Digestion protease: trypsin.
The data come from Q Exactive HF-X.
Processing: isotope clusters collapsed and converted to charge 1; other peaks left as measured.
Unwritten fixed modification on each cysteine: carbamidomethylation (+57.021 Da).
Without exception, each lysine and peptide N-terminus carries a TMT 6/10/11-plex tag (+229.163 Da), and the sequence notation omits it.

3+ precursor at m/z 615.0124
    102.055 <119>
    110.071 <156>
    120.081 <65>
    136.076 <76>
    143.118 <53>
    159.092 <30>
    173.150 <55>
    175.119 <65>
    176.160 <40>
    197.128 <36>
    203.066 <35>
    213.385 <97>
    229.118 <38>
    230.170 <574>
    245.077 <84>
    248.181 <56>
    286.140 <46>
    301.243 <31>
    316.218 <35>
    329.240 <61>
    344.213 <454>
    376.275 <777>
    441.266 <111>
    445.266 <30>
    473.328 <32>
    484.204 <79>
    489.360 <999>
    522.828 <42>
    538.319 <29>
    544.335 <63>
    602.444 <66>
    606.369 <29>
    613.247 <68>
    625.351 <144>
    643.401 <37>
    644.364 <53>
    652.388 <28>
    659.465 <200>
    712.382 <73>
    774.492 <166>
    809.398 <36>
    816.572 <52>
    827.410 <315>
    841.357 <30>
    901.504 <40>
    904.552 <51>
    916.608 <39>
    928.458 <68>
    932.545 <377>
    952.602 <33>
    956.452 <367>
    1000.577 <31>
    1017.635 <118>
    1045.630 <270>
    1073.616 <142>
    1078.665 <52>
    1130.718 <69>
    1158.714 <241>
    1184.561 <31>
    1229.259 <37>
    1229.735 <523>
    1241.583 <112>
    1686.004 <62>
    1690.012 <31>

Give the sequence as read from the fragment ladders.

The precursor at m/z 615.0124 with charge 3+ has a neutral mass of 1842.015 Da.

The y-ion series, read from the C-terminus, with a start of 19.018 (water plus a proton):
y1 376.275: +357.257 = K(+229.16)
y2 489.360: +113.085 = L/I
y3 602.444: +113.084 = L/I
y4 659.465: +57.021 = G
y5 774.492: +115.027 = D
Delta mass, final y ion to intact peptide (MH+): 1068.53 = an open gap

b ladder, read from the N-terminal end, beginning with a proton (1.007):
b1 344.213: +343.206 = N with the terminal +229.16
b2 441.266: +97.053 = P
b3 538.319: +97.053 = P
b4 625.351: +87.032 = S
b5 712.382: +87.031 = S
b6 827.410: +115.028 = D
b7 956.452: +129.042 = E
b9 1184.561: +228.109 = maybe D + L/I, or E + V, or M + P; order not shown
b10 1241.583: +57.022 = G
Gap from the last b ion to MH+ - H2O: 583.43 = an open gap

The complement of y 774.492 lies 113.09 from b 956.452: L/I

The peptide comes out as NPPSSDELDGIIK, calculated mass 1842.014 Da. Caveat: nothing in these steps tells L from I.

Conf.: very strong
Ions assigned:
| m/z | ion |
|---|---|
| 489.360 | y2 |
| 376.275 | y1 |
| 230.170 | cleaved tag |
| 344.213 | b1 |
| 956.452 | b7 |
| 827.410 | b6 |
| 659.465 | y4 |
| 774.492 | y5 |
| 625.351 | b4 |
| 102.055 | immonium E |
| 1241.583 | b10 |
| 441.266 | b2 |
| 245.077 | internal DE |
| 484.204 | internal PPSSD |
| 712.382 | b5 |
| 928.458 | a7 |
| 613.247 | internal PPSSDE |
| 602.444 | y3 |
| 286.140 | internal LDG |
| 229.118 | internal LD |
| 809.398 | b6-18 |
| 316.218 | a1 |
| 203.066 | internal SD |
| 1184.561 | b9 |
| 538.319 | b3 |